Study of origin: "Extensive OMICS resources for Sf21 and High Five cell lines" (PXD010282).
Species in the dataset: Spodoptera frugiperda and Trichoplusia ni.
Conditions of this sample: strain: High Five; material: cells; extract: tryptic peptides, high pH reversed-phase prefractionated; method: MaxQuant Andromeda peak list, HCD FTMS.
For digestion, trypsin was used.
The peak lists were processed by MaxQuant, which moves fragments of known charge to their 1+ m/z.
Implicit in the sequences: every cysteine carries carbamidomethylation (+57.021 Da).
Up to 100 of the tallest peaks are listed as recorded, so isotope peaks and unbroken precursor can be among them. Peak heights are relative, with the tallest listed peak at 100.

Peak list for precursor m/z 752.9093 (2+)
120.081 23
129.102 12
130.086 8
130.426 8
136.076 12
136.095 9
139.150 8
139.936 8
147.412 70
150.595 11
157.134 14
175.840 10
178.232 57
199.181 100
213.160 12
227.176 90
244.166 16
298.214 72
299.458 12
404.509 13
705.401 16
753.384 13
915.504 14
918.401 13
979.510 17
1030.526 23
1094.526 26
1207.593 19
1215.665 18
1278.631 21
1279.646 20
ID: IIAIDGSM[Oxidation]ITVMPK (tentative) or IIAIDGSMITVM[Oxidation]PK (speculative)
Positional isomers that this scan does not fully resolve.
Fragment assignments under the best match: y2 (244.166); y9 (979.510); y10 (1094.526); y11 (1207.593); y12 (1278.631); b2 (227.176); b3 (298.214); y1-18 (129.102); y1-17 (130.086); y10-64 (1030.526); a2 (199.181)